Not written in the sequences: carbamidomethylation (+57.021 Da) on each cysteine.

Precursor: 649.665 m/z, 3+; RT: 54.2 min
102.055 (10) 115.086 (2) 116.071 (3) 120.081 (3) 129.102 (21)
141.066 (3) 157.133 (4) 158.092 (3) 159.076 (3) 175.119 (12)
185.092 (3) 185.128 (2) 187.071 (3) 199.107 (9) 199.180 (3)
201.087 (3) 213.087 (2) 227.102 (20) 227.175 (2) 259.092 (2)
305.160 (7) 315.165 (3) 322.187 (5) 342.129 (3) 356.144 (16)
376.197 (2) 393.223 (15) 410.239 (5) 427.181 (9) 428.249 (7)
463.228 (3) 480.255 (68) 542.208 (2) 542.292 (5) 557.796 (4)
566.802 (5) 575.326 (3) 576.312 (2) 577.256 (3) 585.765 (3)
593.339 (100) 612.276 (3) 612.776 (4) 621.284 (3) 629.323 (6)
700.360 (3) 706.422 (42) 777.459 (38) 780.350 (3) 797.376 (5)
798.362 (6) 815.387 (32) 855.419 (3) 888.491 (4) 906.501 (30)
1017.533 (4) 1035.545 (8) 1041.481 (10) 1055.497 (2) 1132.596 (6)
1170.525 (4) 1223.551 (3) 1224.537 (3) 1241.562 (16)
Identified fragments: 175.119 = y1; 322.187 = y2; 393.223 = y3; 480.255 = y4; 593.339 = y5; 706.422 = y6; 777.459 = y7; 906.501 = y8; 1035.545 = y9; 1132.596 = y10; 566.802 = y10 2+; 187.071 = b2; 315.165 = b3; 428.249 = b4; 542.292 = b5; 700.360 = b7; 815.387 = b8; 1041.481 = b10; 1170.525 = b11; 585.765 = b11 2+; 1241.562 = b12; 621.284 = b12 2+; 158.092 = y1-NH3; 305.160 = y2-NH3; 376.197 = y3-NH3; 463.228 = y4-NH3; 575.326 = y5-H2O; 576.312 = y5-NH3; 888.491 = y8-H2O; 1017.533 = y9-H2O; 557.796 = y10-H2O 2+; 410.239 = b4-H2O; 797.376 = b8-H2O; 798.362 = b8-NH3; 577.256 = b11-NH3 2+; 1223.551 = b12-H2O; 1224.537 = b12-NH3; 612.276 = b12-H2O 2+; 612.776 = b12-NH3 2+; 159.076 = a2; 157.133 = internal-AI-CO; 185.092 = internal-DP-CO; 185.128 = internal-AI; 199.107 = internal-PE-CO; 199.180 = internal-IL-CO; 201.087 = internal-EA; 213.087 = internal-DP; 227.102 = internal-PE; 227.175 = internal-IL; 259.092 = internal-EE; 342.129 = internal-DPE; 356.144 = internal-PEE; 427.181 = internal-PEEA; 102.055 = imm(E); 120.081 = imm(F)
Proposed sequence: GEKLNGTDPEEAILSAFR [confident]
Intensity explained: 93% | Cleavages seen: 15 of 17 | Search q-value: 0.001 | Organism: Homo sapiens | Observed mass: 1945.973 Da

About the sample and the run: The sample is from Homo sapiens. Sample conditions: material: right atrium biopsy; clinical group: mitral valve regurgitation; fraction: 3. Digestion of the proteins employed trypsin. Acquisition: HCD on Q Exactive.